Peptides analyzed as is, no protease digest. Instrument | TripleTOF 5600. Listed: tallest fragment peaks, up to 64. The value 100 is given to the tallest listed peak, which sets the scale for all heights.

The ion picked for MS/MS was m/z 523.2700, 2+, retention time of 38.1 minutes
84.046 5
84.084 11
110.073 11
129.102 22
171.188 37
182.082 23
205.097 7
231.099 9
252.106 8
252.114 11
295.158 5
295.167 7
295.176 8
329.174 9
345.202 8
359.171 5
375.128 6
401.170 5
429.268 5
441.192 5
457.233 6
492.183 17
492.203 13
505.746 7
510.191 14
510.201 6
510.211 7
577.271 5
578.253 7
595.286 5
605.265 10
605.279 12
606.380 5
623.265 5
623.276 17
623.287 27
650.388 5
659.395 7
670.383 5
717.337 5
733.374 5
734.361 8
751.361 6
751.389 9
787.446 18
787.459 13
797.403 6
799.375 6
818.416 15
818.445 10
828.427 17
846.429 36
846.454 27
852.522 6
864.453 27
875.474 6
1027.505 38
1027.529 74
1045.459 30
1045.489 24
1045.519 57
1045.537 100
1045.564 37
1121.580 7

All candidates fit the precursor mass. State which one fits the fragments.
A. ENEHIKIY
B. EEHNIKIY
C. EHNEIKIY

EEHNIKIY, listed as B. The matched b and y ions number 6 for A, 8 for B and 6 for C.

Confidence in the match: 0.99
Peak identities: [(864.45, "b7"), (846.45, "b7-H2O"), (182.08, "y1"), (787.45, "y6"), (623.28, "b5"), (492.18, "b4-H2O"), (510.19, "b4"), (110.07, "H immonium"), (605.27, "b5-H2O"), (231.10, "a2"), (734.36, "b6-NH3"), (295.17, "y2"), (751.36, "b6"), (733.37, "b6-H2O"), (595.29, "a5"), (650.39, "y5")]